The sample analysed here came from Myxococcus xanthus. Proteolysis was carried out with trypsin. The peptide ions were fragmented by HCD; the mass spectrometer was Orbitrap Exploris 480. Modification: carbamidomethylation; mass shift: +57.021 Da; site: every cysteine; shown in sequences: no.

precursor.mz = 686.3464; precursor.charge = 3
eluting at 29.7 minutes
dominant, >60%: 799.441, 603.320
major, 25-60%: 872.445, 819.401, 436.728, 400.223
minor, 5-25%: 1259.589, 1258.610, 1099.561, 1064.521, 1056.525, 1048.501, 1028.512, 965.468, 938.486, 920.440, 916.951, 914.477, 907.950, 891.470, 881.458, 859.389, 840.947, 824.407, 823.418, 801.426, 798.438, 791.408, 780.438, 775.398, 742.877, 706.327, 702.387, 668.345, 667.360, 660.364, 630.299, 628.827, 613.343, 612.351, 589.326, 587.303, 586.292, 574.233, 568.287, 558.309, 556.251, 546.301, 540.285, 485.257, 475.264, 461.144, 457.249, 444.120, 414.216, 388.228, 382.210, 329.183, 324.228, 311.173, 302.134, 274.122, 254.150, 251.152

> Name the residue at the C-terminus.
Arginine, i.e. R.

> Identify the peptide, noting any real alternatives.
SLAGAWVLCANDPVGASGGVR, confident, 99%

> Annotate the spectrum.
254.150 (b3-H2O), 274.122 (internal LC), 311.173 (b4-H2O), 329.183 (b4), 382.210 (b5-H2O), 388.228 (y4), 400.223 (b5), 457.249 (y5-H2O), 461.144 (internal CAND), 475.264 (y5), 546.301 (y6), 558.309 (a6), 568.287 (b6-H2O), 586.292 (b6), 603.320 (y7), 630.299 (y13++), 667.360 (b7-H2O), 702.387 (y8), 780.438 (b8-H2O), 798.438 (b8), 799.441 (y9), 914.477 (y10), 920.440 (y19-NH3++), 1028.512 (y11), 1099.561 (y12), 1258.610 (b12), 1259.589 (y13)
Likely also present: LHYYEIPASLPDATELAR (3+, m/z 687.02): 251.152 (b2), 414.216 (b3), 706.327 (b5), 775.398 (y7), 819.401 (b6), 872.445 (y8)